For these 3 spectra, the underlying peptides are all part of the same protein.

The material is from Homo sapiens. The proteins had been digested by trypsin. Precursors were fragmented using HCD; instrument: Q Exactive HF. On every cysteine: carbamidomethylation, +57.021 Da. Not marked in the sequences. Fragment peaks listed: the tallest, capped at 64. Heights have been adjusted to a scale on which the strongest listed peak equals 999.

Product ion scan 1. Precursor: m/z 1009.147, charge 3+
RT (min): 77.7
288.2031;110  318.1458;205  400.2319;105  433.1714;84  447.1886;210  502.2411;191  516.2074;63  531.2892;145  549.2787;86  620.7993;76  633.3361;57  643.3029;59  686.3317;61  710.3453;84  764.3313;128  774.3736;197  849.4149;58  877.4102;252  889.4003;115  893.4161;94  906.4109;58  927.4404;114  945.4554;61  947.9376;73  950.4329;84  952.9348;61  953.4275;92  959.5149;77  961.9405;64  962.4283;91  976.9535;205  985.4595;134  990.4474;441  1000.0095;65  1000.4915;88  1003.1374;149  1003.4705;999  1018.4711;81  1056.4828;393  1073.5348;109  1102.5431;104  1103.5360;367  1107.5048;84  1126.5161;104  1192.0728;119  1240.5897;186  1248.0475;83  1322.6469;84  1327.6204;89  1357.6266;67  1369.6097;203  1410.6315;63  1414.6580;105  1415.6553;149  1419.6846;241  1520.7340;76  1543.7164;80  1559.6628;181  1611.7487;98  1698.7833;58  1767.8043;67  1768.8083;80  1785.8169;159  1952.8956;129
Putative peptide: RSIFEMYEPSELESSHLTDQDNEIR (0.90)
Peak identities: y2 +IR 288.2031 | y4 +NE 531.2892 | y6 +QD 774.3736 | y7 +D 889.4003 | y8 +T 990.4474 | y9 +L 1103.5360 | y11 +SH 1327.6204 | y12 +S 1414.6580 | y13 +E 1543.7164 | y17^2+ 985.4595 | b5 633.3361 | b7 +MY 927.4404 | b8 +E 1056.4828 | b11 +PSE 1369.6097 | b13 +LE 1611.7487 | b14 +S 1698.7833 | b15 +S 1785.8169 | b15^2+ 893.4161 | b16^2+ +H 961.9405 | b17^2+ +L 1018.4711 | b19^2+ +TD 1126.5161 | b21^2+ +QD 1248.0475 | y17-NH3 1952.8956 | y17-NH3^2+ 976.9535 | b15-H2O 1767.8043 | b16-H2O^2+ 952.9348 | b16-NH3^2+ 953.4275 | p-H2O^3+ 1003.1374 | p-NH3^3+ 1003.4705 | y12 isotope 1415.6553 | b15-H2O isotope 1768.8083

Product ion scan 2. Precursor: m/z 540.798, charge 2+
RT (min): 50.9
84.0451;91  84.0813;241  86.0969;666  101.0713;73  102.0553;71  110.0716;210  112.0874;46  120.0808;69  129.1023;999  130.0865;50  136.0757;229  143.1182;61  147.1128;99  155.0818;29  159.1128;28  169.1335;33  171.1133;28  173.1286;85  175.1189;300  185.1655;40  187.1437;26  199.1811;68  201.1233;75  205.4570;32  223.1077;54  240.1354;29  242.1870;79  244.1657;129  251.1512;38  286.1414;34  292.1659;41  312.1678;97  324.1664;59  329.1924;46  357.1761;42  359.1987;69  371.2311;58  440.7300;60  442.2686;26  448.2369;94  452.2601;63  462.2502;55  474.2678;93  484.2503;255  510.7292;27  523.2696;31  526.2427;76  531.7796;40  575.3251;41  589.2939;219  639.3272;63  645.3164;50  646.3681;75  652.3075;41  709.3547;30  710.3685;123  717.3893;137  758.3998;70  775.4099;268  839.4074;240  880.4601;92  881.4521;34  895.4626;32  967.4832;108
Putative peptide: IKEALGFM(ox)R (0.99)
Peak identities: y1 +R 175.1189 | y4 +GFM(ox) 526.2427 | y5 +L 639.3272 | y6 +A 710.3685 | y7 +E 839.4074 | y8^2+ +K 484.2503 | b2 +IK 242.1870 | b3 +E 371.2311 | b4 +A 442.2686 | y6-CH4SO 646.3681 | y7-CH4SO 775.4099 | immonium E-H2O 84.0451 | immonium K-NH3 84.0813 | immonium L/I 86.0969 | immonium E 102.0553 | immonium R-NH3 112.0874 | immonium F 120.0808

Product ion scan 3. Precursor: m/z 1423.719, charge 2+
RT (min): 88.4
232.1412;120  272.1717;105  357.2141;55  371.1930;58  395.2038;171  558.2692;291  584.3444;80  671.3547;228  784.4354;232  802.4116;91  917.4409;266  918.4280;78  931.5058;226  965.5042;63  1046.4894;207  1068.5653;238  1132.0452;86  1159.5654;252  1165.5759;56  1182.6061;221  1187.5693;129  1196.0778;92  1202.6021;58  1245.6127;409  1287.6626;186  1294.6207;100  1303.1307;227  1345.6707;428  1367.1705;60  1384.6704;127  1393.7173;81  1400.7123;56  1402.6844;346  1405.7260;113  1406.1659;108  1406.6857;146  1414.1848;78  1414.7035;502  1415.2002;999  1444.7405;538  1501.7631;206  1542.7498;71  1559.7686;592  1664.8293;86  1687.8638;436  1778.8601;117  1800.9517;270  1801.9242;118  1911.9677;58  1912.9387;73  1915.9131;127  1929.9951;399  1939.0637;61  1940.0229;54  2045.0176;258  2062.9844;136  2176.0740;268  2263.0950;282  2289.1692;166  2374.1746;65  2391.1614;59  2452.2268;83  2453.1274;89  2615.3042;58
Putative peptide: LKDVQSMDELKDVYNHFLLYYGR (0.99)
Peak identities: y2 +GR 232.1412 | y3 +Y 395.2038 | y4 +Y 558.2692 | y5 +L 671.3547 | y6 +L 784.4354 | y7 +F 931.5058 | y8 +H 1068.5653 | y9 +N 1182.6061 | y10 +Y 1345.6707 | y11 +V 1444.7405 | y12 +D 1559.7686 | y13 +K 1687.8638 | y14 +L 1800.9517 | y15 +E 1929.9951 | y15^2+ 965.5042 | y16 +D 2045.0176 | y18 +SM 2263.0950 | y18^2+ 1132.0452 | y19 +Q 2391.1614 | y19^2+ 1196.0778 | y20^2+ +V 1245.6127 | y21^2+ +D 1303.1307 | y22^2+ +K 1367.1705 | b3 +LKD 357.2141 | b5 +VQ 584.3444 | b7 +SM 802.4116 | b8 +D 917.4409 | b9 +E 1046.4894 | b10 +L 1159.5654 | b11 +K 1287.6626 | b12 +D 1402.6844 | b13 +V 1501.7631 | b14 +Y 1664.8293 | b15 +N 1778.8601 | b16 +H 1915.9131 | b17 +F 2062.9844 | b18 +L 2176.0740 | b19 +L 2289.1692 | b20 +Y 2452.2268 | b21 +Y 2615.3042 | y9-NH3 1165.5759 | y12-NH3 1542.7498 | y15-H2O 1911.9677 | y15-NH3 1912.9387 | y19-NH3^2+ 1187.5693 | y21-NH3^2+ 1294.6207 | b12-H2O 1384.6704 | p-H2O^2+ 1414.7035 | p-NH3^2+ 1415.2002

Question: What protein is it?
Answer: Transcription elongation factor SPT6 (SUPT6H, Q7KZ85).